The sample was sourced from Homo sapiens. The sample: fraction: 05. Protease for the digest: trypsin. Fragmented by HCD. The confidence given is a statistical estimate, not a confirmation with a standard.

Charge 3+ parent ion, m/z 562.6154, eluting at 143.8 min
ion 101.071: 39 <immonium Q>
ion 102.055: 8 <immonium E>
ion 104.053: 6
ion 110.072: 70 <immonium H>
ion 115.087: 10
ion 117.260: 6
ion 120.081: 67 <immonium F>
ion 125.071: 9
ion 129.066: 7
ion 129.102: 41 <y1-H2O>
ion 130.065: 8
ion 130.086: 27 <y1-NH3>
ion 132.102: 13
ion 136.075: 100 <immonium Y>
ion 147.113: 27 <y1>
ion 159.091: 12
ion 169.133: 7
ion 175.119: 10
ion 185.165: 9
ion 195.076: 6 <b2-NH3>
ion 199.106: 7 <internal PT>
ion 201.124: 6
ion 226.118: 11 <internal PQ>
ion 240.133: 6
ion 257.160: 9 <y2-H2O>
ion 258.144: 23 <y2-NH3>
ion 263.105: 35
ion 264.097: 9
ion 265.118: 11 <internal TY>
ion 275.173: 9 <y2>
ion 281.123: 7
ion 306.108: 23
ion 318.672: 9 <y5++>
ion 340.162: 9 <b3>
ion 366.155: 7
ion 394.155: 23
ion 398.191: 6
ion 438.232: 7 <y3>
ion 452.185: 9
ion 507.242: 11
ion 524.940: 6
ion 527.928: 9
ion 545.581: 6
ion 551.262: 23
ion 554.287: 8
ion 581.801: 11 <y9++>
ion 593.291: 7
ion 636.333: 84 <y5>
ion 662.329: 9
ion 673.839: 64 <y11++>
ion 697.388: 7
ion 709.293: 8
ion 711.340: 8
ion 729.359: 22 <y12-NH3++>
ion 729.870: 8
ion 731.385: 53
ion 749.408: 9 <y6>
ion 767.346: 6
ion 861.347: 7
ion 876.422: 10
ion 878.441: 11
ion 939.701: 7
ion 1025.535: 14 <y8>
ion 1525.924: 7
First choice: NPQPSHFELPTYQK
Confidence: 0.99
Modified residues: none
Monoisotopic mass: 1684.8209 Da
Mass error: +2.0 ppm
Matched intensity: 61%
Source protein: Nonsense-mediated mRNA decay factor SMG8 (SMG8, Q8ND04)
Stretches of unproven order: N1-Q3, P4-S5, F7-E8, P10-T11